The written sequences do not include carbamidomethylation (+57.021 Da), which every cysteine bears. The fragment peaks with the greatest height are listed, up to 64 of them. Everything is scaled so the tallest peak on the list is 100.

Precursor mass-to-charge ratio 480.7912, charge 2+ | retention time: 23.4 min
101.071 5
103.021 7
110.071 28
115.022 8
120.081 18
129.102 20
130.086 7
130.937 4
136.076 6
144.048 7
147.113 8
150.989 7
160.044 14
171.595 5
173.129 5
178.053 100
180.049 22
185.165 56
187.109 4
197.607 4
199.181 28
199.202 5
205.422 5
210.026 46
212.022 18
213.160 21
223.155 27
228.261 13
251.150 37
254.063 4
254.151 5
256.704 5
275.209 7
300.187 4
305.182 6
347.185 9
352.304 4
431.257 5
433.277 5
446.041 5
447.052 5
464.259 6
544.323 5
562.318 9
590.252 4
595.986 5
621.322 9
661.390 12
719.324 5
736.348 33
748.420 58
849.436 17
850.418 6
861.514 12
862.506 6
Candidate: VLSVESAKK (0.99)
Modifications: none; Calculated monoisotopic mass: 959.5651 Da; Intensity explained: 29%; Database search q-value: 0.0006; From protein: Transaldolase (LOC112452466, A0A6J1PGT0); Neutral mass: 959.568 Da
Matched peaks: 129.102 y1-H2O, 130.086 y1-NH3, 147.113 y1, 185.165 a2, 213.160 b2, 275.209 y2, 300.187 b3, 431.257 y8++, 433.277 y4, 562.318 y5, 661.390 y6, 748.420 y7, 861.514 y8

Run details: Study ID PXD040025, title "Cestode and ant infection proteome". Taxonomy: Temnothorax nylanderi. Haemolymph in ammonium bicarbonate, reduced (DTT), alkylated (iodoacetamide), LysC/trypsin digested, C18 StageTip; nanoLC 50 cm C18, 90 min gradient, Orbitrap Exploris 480 Top20 DDA with HCD. The protein sample was treated with trypsin for digestion. Fragmentation was done with HCD.